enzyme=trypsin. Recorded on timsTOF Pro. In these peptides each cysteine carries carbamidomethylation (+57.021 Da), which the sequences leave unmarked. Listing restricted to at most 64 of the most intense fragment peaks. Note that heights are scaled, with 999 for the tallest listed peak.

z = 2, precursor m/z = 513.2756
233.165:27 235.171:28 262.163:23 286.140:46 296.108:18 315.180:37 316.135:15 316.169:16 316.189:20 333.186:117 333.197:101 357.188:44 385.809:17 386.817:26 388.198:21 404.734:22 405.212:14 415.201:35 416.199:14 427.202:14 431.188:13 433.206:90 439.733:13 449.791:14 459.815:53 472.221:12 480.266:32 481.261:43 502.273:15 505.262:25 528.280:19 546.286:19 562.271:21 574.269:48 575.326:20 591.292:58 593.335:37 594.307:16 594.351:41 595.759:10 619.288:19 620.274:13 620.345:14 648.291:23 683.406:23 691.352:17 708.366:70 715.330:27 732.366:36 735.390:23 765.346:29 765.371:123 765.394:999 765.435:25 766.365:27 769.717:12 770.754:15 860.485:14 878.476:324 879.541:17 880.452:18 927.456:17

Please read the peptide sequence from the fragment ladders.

The neutral mass of the precursor (m/z 513.2756, 2+) is 1024.537 Da.

Take water plus a proton (19.018) as the start and read the y series from the C-terminus:
y2 333.197: +314.179 = perhaps K + W (order unknown)
y3 480.266: +147.069 = F
y4 593.335: +113.069 = L/I
y5 708.366: +115.031 = D
y6 765.394: +57.028 = G
y7 878.476: +113.082 = L/I
Last y ion to MH+: 147.07 = F

b series, read from the N-terminus, starting from a proton (1.007):
b? 433.206: +432.199 = unidentified residues
b? 546.286: +113.080 = L/I
Taking water and the last b ion from MH+ leaves 461.25 = unidentified residues

These steps get as far as FLGDLF[314.179 Da], leaving the gaps open. L = Leu or Ile.

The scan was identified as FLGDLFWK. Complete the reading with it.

WK accounts for the 314.179 gap (calc. 314.174).
Calculated mass 1024.538 Da; observed 1024.537 Da.

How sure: near certain
Fragment annotation: a_2 = 233.165, internal-LGD = 286.140, y_2-H2O = 315.180, y_2-NH3 = 316.169, y_2 = 333.197, a_4 = 405.212, b_4-H2O = 415.201, b_4 = 433.206, y_3 = 480.266, b_5-H2O = 528.280, b_5 = 546.286, y_4 = 593.335, y_5-NH3 = 691.352, y_5 = 708.366, y_6 = 765.394, y_7 = 878.476